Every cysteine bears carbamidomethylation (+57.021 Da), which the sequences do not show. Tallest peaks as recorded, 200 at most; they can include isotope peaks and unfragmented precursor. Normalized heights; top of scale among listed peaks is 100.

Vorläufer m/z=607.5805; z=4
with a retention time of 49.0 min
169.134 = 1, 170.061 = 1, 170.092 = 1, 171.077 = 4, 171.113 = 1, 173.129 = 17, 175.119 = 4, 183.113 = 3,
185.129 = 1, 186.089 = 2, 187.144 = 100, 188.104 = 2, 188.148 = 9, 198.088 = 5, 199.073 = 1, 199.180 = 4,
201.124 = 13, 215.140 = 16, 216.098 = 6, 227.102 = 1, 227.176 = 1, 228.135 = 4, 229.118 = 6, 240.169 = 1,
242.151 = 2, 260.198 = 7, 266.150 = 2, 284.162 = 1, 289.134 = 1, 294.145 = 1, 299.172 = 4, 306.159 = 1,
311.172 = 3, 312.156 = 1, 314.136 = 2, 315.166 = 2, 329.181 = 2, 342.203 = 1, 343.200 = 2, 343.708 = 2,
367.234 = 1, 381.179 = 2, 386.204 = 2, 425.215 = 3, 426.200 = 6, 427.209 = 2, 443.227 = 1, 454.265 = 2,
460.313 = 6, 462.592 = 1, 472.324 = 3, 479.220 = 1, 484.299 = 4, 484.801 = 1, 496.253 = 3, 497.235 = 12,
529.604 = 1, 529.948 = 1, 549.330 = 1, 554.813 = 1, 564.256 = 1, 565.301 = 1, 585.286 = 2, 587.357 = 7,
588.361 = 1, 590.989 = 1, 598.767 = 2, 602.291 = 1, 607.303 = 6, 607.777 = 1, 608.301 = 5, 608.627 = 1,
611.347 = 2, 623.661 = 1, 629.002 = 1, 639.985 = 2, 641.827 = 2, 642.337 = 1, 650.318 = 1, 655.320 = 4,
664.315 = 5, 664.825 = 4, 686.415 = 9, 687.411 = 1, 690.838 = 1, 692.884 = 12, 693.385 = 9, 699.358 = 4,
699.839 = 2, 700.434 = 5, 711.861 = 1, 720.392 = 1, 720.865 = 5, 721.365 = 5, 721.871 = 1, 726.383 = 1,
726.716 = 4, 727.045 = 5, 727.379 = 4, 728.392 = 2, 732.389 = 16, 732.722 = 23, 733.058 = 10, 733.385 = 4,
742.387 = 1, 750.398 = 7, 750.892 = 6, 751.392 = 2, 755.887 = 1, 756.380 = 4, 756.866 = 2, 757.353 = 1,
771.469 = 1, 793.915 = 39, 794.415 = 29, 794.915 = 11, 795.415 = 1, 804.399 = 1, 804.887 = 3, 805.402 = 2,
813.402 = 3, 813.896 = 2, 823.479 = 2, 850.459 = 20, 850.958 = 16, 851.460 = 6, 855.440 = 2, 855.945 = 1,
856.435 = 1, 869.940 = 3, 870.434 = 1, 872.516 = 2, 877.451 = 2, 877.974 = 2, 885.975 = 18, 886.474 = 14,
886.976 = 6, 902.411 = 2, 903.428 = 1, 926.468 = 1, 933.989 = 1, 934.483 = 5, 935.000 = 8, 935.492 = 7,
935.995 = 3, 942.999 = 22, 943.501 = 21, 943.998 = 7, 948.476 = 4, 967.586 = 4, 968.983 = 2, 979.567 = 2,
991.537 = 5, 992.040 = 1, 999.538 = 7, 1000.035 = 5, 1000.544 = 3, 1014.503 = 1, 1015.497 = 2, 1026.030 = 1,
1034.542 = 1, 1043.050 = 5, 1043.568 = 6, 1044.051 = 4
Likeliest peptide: TLQSLNALSDYLERHPESLLK (confidence 0.99)
Modifications: none
Formula: C107H175N29O35
Monoisotopic mass: 2426.2805 Da
Precursor mass error: +5.1 ppm
Bond coverage: 17 of 20
Residues the ladder does not order: T1-L2, P16-E17, L20-K21
Identified fragments: 173.13 internal SL-CO | 183.11 internal SL-H2O | 185.13 internal AL | 186.09 internal NA | 187.14 y3^2 | 188.10 internal QS-CO | 198.09 internal QS-H2O | 199.18 internal LL-CO | 201.12 internal SL | 215.14 b2 | 216.10 internal QS | 227.10 internal PE | 227.18 internal LL | 228.14 internal LN | 242.15 internal LQ | 260.20 y2 | 299.17 internal LNA | 311.17 internal LQS-H2O | 314.14 internal PES | 315.17 internal SLN | 329.18 internal LQS | 343.20 b3 | 343.71 y6^2 | 386.20 internal SLNA | 443.23 internal QSLN | 460.31 y4 | 529.60 y13^3 | 554.81 y9^2 | 590.99 y15^3 | 611.35 y10^2 | 629.00 y16^3 | 686.42 y6 | 692.88 y11^2 | 693.39 y11^2 isotope | 728.39 b7 | 750.40 y12^2 | 793.92 y13^2 | 794.42 y13^2 isotope | 794.92 y13^2 2nd isotope | 795.42 y13^2 3rd isotope | 823.48 y7 | 850.46 y14^2 | 850.96 y14^2 isotope | 851.46 y14^2 2nd isotope | 877.45 y15-NH3^2 | 885.98 y15^2 | 886.47 y15^2 isotope | 886.98 y15^2 2nd isotope | 933.99 y16-H2O^2 | 934.48 y16-NH3^2 | 943.00 y16^2 | 943.50 y16^2 isotope | 944.00 y16^2 2nd isotope | 979.57 y8 | 999.54 y17^2 | 1000.04 y17^2 isotope | 1000.54 y17^2 2nd isotope | 1034.54 y18-NH3^2 | 1043.05 y18^2

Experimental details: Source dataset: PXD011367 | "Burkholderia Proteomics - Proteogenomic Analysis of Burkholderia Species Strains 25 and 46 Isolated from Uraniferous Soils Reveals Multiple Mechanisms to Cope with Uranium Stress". Sample organism: Burkholderia sp. H5.7(2011). Sample details: strain: SRS-46; genome: SAMN08567954; material: cells; treatment: untreated (no uranium); dose: 0 µM uranium; time: 1 day; medium: 4 M medium with 0.04% yeast extract. Enzyme used for proteolysis: trypsin. Analysis was carried out on Q Exactive.